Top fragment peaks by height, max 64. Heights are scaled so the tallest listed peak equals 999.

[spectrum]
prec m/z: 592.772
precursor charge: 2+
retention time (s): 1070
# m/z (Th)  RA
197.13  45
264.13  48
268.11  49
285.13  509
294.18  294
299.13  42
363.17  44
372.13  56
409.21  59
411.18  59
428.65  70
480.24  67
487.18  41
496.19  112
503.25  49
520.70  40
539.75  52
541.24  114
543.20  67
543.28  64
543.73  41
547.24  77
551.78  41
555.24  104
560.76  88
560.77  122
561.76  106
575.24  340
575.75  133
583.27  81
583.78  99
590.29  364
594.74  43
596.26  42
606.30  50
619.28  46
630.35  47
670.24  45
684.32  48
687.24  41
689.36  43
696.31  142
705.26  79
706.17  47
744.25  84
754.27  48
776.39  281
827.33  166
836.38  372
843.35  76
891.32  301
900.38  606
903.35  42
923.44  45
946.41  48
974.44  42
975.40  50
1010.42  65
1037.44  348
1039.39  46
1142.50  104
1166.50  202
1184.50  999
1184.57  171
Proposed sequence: FGGM[+15.9949]SVSEAQR (fairly confident)
Modified residues: oxidation on M4
Formula: C48H77N15O18S
Theoretical neutral mass: 1183.5292 Da
Intensity explained: 14%
Bond coverage: 6 of 10
From protein: Transposase (CCNA_00548, A0A0H3CAT5)
Taxon: Caulobacter vibrioides
Residues the ladder does not order: F1-G3, E8-Q10
Annotated peaks: b5 (496.19) | y4 (503.25) | parent-64^2 (560.77) | parent-18^2 (583.78) | y5 (590.29) | y6 (689.36) | y7 (776.39) | y8 (923.44) | b10 (1010.42)
Looks chimeric with: FHGM[+15.9949]SEADFK, charge 2, m/z 592.76; its peaks: b2 (285.13) | y2 (294.18) | y3 (409.21) | y4 (480.24) | y6 (696.31) | b6 (705.26) | y7 (843.35) | b8 (891.32) | y8 (900.38) | y9 (1037.44)

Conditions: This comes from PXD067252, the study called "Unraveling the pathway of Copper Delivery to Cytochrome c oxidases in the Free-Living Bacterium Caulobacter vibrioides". The material is from Caulobacter vibrioides NA1000. The sample: strain: NA1000; material: whole cells. Enzyme used for proteolysis: trypsin. What were the spectra measured on? timsTOF Pro.